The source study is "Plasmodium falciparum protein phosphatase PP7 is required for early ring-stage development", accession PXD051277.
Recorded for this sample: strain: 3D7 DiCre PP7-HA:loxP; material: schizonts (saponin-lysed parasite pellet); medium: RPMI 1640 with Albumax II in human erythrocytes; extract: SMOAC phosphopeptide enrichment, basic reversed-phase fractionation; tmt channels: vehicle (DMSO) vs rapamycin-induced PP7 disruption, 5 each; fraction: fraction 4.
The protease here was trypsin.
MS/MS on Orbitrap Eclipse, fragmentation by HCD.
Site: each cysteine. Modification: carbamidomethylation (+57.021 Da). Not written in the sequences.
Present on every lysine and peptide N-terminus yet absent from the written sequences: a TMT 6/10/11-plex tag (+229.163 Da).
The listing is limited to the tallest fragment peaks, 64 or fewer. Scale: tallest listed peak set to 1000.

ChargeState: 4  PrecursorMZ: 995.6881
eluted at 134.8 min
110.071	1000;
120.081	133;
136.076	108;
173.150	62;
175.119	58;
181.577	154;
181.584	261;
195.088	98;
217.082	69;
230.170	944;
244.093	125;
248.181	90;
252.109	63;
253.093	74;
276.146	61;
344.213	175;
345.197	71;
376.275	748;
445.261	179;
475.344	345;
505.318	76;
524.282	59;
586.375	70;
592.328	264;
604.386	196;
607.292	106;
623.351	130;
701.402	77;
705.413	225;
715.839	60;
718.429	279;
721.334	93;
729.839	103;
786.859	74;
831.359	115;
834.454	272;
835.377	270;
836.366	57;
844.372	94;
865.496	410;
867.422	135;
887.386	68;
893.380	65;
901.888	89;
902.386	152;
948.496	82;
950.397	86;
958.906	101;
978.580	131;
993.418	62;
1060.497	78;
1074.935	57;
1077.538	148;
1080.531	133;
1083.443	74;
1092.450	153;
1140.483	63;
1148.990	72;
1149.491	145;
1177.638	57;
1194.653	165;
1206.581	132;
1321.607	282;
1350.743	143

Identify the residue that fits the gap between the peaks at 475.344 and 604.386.
The step is 129.042; glutamate (E) has residue mass 129.043 and matches it.

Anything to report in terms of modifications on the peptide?
Yes, the peptide has phosphorylation on S15 and phosphorylation on S16.

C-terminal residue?
Lysine (K)

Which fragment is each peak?
376.275 y1 +K, 475.344 y2 +V, 604.386 y3 +E, 718.429 y4 +N, 865.496 y5 +F, 978.580 y6 +I, 1194.653 y8 +SE, 1350.743 y10 +GV, 1092.450 y25+++, 344.213 b1 +N, 445.261 b2 +T, 592.328 b3 +F, 705.413 b4 +L, 834.454 b5 +E, 948.496 b6 +N, 1077.538 b7 +E, 1206.581 b8 +E, 1321.607 b9 +D, 729.839 b10++ +H, 786.859 b11++ +N, 844.372 b12++ +D, 901.888 b13++ +D, 958.906 b14++ +N, 586.375 y3-H2O, 701.402 y4-NH3, 1177.638 y8-NH3, 893.380 b13-NH3++, 950.397 b14-NH3++, 993.418 b15-H3PO4++, 195.088 HG internal, 217.082 SE internal, 244.093 EN internal, 252.109 HN internal, 253.093 DH internal, 110.071 immonium H, 120.081 immonium F, 230.170 intact tag, 902.386 b13++ isotope

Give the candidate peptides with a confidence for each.
1) NTFLENEEDHNDDNS[Phospho]S[Phospho]ELHGVSEIFNEVK (firm)

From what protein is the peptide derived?
U4/U6.U5 tri-snRNP-associated protein 1, putative (PF3D7_0323700, O97303), residues 543 to 571.